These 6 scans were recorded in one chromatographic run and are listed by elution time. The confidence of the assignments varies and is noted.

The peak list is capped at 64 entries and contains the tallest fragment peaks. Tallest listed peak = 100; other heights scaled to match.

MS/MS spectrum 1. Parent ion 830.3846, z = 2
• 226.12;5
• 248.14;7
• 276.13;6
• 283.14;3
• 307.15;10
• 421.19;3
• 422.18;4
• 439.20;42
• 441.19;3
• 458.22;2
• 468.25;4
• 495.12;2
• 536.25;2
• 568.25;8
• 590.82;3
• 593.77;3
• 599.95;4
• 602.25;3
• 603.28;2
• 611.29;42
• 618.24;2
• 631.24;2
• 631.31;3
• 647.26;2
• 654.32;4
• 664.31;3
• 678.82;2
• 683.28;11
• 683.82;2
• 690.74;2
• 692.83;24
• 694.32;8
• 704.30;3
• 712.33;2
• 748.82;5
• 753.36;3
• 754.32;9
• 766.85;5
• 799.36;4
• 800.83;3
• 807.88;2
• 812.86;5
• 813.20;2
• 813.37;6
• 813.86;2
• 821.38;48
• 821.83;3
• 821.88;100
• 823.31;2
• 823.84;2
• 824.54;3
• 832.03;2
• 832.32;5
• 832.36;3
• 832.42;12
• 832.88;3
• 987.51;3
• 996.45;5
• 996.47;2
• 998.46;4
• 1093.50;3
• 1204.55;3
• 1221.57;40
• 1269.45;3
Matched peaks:
- 307.15: y2 +C(cam)K
- 568.25: y4 +NF
- 683.28: y5 +D
- 754.32: y6 +A
- 996.45: y8 +GK(cam)
- 1221.57: y10 +PQ
- 611.29: y10 2+
- 692.83: y11 2+ +Y
- 276.13: b2 +QF
- 439.20: b3 +Y
- 536.25: b4 +P
- 664.31: b5 +Q
- 1204.55: y10-NH3
- 683.82: y11-H2O 2+
- 421.19: b3-H2O
- 422.18: b3-NH3
- 704.30: b6-NH3
- 748.82: b12-NH3 2+
- 248.14: a2
- 821.38: parent-H2O 2+
- 821.88: parent-NH3 2+
- 283.14: int PQG
- 654.32: int PQGK(cam)AD
Putative peptide: QFYPQGK(cam)ADNFC(cam)K
Probability correct: 0.75
Other contenders: something unlisted (0.25)
Neutral mass: 1658.755 Da

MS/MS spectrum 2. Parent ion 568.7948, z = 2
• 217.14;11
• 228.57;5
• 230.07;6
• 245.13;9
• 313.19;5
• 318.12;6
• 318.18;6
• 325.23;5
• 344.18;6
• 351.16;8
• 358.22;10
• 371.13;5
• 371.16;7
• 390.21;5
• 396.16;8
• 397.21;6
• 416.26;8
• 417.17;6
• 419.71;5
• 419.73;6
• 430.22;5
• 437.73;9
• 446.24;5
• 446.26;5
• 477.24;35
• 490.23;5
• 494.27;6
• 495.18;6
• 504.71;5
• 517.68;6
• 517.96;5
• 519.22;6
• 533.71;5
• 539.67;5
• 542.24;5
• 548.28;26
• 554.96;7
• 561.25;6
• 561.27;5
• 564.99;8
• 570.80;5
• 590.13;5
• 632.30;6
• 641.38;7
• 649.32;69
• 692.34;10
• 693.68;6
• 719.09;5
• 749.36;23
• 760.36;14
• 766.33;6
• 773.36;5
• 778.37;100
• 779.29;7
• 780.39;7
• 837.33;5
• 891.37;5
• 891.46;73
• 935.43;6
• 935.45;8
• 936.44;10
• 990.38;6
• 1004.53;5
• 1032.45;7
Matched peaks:
- 390.21: y4
- 477.24: y5 +S
- 548.28: y6 +A
- 649.32: y7 +T
- 778.37: y8 +E
- 891.46: y9 +L
- 1004.53: y10 +L
- 245.13: b2 +ML
- 358.22: b3 +L
- 632.30: y7-NH3
- 760.36: y8-H2O
- 217.14: a2
- 344.18: int LET
Putative peptide: MLLETASGGTR selected as M+1
Probability correct: 0.99
Formula: C46H82N14O17S
Cleavages seen: 7 of 10
Neutral mass: 1135.575 Da (M+1 peak)
Order not shown by the fragments: G8-R11

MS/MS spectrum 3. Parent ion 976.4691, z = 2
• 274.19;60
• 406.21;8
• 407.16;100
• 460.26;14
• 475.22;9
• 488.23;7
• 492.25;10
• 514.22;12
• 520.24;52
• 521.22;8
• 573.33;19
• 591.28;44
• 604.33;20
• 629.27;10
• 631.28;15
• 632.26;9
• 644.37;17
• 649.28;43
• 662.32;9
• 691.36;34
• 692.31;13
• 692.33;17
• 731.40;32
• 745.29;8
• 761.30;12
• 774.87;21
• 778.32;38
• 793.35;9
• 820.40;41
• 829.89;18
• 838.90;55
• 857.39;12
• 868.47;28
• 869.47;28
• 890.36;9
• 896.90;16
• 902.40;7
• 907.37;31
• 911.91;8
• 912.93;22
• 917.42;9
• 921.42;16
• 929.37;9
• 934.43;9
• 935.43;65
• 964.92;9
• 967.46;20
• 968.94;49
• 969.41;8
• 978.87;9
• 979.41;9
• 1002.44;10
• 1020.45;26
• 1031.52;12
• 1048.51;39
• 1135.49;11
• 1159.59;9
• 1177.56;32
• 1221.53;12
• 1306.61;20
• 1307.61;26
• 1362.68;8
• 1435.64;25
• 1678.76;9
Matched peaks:
- 274.19: y2 +VR
- 731.40: y7
- 868.47: y8 +H
- 1031.52: y9 +Y
- 1159.59: y10 +Q
- 838.90: y15 2+
- 591.28: b5
- 662.32: b6 +A
- 793.35: b7 +M
- 921.42: b8 +Q
- 1221.53: b10 +YH
- 1678.76: b15
- 829.89: y15-H2O 2+
- 631.28: b11-NH3 2+
- 967.46: parent-H2O 2+
- 869.47: y8 M+1
Putative peptide: KFEADAMQYHGE(me)ISGVR
Probability correct: 0.80
Other contenders: something unlisted (0.20)
Neutral mass: 1950.924 Da

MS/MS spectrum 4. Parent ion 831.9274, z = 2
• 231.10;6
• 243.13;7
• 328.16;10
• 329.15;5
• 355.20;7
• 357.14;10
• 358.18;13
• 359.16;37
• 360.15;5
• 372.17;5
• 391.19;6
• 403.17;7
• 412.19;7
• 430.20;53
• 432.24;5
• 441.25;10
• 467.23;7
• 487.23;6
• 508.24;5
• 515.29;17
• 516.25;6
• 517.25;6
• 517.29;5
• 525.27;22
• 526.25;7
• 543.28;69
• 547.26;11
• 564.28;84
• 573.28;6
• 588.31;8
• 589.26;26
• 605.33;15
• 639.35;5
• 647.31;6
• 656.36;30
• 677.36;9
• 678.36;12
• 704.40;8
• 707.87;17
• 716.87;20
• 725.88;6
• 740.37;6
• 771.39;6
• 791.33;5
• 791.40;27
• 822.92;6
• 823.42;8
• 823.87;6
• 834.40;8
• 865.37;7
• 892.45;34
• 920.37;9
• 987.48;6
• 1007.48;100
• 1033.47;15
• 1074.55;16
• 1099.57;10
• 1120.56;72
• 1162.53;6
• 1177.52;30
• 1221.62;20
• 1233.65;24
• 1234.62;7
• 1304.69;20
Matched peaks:
- 467.23: y3 +YER
- 564.28: y4 +P
- 677.36: y5 +L
- 791.40: y6 +N
- 892.45: y7 +T
- 1007.48: y8 +D
- 1120.56: y9 +I
- 1233.65: y10 +L
- 1304.69: y11 +A
- 716.87: y12 2+ +Q
- 231.10: b2 +TE
- 359.16: b3 +Q
- 430.20: b4 +A
- 543.28: b5 +L
- 656.36: b6 +I
- 771.39: b7 +D
- 1099.57: b10 +TNL
- 547.26: y4-NH3
- 707.87: y12-H2O 2+
- 412.19: b4-H2O
- 525.27: b5-H2O
- 526.25: b5-NH3
- 822.92: parent-H2O 2+
- 329.15: int EQA
- 823.42: parent-H2O 2+ M+1
Putative peptide: TEQALIDTNLPYER
Probability correct: 0.99
Formula: C72H115N19O26
Cleavages seen: 10 of 13
Neutral mass: 1661.840 Da
Termini: one end was not made by the enzyme
Order not shown by the fragments: T1-E2, Y12-R14

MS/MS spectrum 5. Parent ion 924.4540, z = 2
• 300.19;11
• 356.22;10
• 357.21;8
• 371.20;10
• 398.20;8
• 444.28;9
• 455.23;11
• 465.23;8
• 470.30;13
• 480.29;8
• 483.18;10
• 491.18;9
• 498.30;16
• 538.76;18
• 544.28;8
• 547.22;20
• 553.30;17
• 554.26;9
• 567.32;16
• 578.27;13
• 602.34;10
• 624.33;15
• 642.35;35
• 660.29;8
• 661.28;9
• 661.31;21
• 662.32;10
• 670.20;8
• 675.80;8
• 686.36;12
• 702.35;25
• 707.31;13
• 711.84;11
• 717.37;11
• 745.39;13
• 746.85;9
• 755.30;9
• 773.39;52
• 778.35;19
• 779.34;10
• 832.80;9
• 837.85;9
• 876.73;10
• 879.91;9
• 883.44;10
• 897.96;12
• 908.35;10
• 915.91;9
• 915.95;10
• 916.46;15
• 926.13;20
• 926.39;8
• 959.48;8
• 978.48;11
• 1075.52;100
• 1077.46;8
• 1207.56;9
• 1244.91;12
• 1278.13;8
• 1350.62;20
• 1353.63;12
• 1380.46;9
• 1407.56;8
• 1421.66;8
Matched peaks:
- 578.27: y5
- 707.31: y6 +E
- 778.35: y7 +A
- 978.48: y9 +SL
- 1075.52: y10 +P
- 1350.62: y13 +SGM
- 675.80: y13 2+
- 1421.66: y14 +A
- 746.85: y15 2+ +A
- 356.22: b3 +VIE(me)
- 498.30: b5 +AA
- 642.35: b7 +SG
- 773.39: b8 +M
- 480.29: b5-H2O
- 567.32: b6-H2O
- 624.33: b7-H2O
- 470.30: a5
- 745.39: a8
- 915.95: parent-NH3 2+
- 916.46: parent-NH3 2+ M+1
Putative peptide: VIE(me)AASGMPSLAESMGQR
Probability correct: 0.85
Other contenders: something unlisted (0.15)
Formula: C76H130N22O27S2
Cleavages seen: 9 of 17
Neutral mass: 1846.893 Da
Order not shown by the fragments: V1-E3, S6-G7, S10-L11, S14-R18

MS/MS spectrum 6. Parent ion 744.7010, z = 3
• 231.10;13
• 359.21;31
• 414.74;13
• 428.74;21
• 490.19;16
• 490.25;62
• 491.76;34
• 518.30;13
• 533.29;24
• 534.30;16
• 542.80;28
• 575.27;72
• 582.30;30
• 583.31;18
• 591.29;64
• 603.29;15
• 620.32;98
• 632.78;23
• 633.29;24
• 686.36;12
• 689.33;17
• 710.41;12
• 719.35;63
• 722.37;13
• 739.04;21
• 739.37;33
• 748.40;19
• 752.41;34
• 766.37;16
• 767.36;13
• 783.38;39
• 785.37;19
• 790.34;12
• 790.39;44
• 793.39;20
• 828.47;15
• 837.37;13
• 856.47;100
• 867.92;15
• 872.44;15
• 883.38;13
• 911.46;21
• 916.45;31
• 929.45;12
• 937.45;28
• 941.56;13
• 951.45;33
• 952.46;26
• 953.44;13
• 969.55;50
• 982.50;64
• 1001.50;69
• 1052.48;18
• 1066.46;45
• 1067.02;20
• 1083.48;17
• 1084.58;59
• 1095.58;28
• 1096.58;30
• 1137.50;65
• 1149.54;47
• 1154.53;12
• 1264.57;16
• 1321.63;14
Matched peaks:
- 533.29: y4
- 620.32: y5 +S
- 783.38: y6 +Y
- 951.45: y8 +N(-nh3)A
- 1066.46: y9 +D
- 1137.50: y10 +A
- 1321.63: y12 +AI
- 867.92: y15 2+ +HLY
- 916.45: y16 2+ +P
- 1001.50: y18 2+ +VA
- 231.10: b2 +TE
- 748.40: b7
- 911.46: b8 +Y
- 982.50: b9 +A
- 491.76: b9 2+
- 1095.58: b10 +I
- 603.29: y5-NH3
- 790.39: y14-H2O 2+
- 739.04: parent-NH3 3+
- 582.30: int PHLYA
- 739.37: parent-NH3 3+ M+1
- 1096.58: b10 M+1
Putative peptide: TEVAPHLYAIADN(-nh3)AYSNMLR
Probability correct: 0.70
Other contenders: something unlisted (0.30)
Neutral mass: 2231.081 Da

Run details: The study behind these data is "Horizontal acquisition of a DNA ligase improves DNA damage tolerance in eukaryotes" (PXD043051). The sample was obtained from Adineta vaga. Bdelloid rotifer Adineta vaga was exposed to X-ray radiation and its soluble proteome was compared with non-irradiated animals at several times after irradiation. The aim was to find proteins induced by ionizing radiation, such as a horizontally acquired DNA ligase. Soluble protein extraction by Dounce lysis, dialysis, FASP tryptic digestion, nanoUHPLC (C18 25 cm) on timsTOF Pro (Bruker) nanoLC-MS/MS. The sample: material: whole animal soluble protein extract. Proteins were cut into peptides with trypsin. Instrument | timsTOF Pro.